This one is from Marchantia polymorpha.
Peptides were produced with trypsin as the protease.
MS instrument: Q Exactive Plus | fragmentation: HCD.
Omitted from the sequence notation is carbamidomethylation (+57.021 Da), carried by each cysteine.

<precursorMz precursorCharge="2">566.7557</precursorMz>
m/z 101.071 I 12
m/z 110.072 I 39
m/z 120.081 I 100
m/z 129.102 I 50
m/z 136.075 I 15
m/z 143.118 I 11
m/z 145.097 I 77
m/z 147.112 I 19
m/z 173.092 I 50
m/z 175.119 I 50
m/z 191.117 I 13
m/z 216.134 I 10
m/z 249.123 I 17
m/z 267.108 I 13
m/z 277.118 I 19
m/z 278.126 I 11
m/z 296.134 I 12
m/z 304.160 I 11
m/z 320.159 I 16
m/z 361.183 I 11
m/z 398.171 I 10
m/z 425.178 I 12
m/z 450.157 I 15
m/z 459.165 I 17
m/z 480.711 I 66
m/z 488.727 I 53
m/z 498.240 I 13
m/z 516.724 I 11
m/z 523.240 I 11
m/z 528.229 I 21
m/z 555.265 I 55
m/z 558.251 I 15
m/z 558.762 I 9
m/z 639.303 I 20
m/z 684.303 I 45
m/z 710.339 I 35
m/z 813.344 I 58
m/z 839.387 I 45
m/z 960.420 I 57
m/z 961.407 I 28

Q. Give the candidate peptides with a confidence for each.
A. TAFEEGHADR - 99%

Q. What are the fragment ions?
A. 175.119 (y1); 361.183 (y3); 498.240 (y4); 555.265 (y5); 684.303 (y6); 813.344 (y7); 960.420 (y8); 480.711 (y8++); 173.092 (b2); 320.159 (b3); 398.171 (y7-H2O++); 145.097 (a2); 249.123 (internal FE-CO); 277.118 (internal FE); 110.072 (H immonium); 120.081 (F immonium)

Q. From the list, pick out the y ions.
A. y1, y3, y4, y5, y6, y7 and y8.

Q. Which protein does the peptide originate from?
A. Cytochrome P450 (AXG93_3165s1000, A0A176WAX6), residues 166 to 175.

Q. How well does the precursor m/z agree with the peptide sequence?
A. The calculated m/z equals 566.7545; accordingly, the error equals +2.1 ppm.